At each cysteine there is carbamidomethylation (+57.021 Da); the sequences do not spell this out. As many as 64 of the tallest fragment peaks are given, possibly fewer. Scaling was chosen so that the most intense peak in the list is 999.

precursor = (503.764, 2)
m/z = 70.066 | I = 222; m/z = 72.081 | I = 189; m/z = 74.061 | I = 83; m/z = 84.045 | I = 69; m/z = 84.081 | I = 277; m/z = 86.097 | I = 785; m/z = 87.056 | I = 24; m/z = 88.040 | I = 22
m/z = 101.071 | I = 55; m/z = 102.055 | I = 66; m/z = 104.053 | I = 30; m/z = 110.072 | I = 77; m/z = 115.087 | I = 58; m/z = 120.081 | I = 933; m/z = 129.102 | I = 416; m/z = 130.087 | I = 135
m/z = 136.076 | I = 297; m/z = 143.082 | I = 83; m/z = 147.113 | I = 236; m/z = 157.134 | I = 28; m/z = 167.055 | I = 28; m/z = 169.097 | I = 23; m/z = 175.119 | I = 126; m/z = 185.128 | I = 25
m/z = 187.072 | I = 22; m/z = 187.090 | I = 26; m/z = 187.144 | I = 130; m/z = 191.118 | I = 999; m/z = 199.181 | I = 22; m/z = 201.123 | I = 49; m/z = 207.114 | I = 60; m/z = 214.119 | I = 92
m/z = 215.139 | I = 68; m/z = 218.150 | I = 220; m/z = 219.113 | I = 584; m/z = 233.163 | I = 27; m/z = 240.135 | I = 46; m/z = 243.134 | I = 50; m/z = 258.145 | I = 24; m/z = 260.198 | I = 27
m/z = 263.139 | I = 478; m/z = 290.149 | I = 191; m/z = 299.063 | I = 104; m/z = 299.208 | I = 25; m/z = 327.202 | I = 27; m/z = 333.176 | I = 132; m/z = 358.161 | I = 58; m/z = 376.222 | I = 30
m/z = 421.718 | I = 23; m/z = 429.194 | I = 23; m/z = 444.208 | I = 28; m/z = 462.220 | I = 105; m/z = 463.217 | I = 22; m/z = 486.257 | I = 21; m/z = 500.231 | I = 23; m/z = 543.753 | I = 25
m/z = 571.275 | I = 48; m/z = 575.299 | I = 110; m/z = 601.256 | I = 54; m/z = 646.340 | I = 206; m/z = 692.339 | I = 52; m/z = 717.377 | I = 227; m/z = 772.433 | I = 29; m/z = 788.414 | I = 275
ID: AFAAAIEDAK [very strong]
PTMs: none | Elemental formula: C45H71N11O15 | Matched intensity: 73% | Bond coverage: 8 of 9 | Stretches of unproven order: A1-F2
Marked peaks:
84.045 → immonium E-H2O
84.081 → immonium K-NH3
86.097 → immonium L/I
88.040 → immonium D
102.055 → immonium E
115.087 → int AA-CO
120.081 → immonium F
129.102 → y1-H2O
130.087 → y1-NH3
143.082 → int AA
147.113 → y1
157.134 → int AI-CO
185.128 → int AI
187.072 → int DA
191.118 → a2
201.123 → y2-NH3
214.119 → int AAA
215.139 → int IE-CO
218.150 → y2
219.113 → b2
243.134 → int IE
290.149 → b3
327.202 → int AAAI
333.176 → y3
358.161 → int IED
444.208 → y4-H2O
462.220 → y4
575.299 → y5
646.340 → y6
717.377 → y7
788.414 → y8

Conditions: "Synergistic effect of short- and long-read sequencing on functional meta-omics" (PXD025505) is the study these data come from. The study compares short-read, long-read and hybrid metagenomic assemblies for gene and protein prediction. For one human fecal sample from a healthy volunteer, metatranscriptomic and metaproteomic data were used to check the metagenome-based protein predictions. The single metaproteomic run is searched against the predicted protein databases. Conditions of this sample: organism: human gut metagenome; material: feces; clinical group: healthy; extract: protein fraction from sequential DNA/RNA/protein extraction, in-gel tryptic digest. The proteins had been digested by trypsin. The mass spectrometer used for acquisition was Q Exactive HF.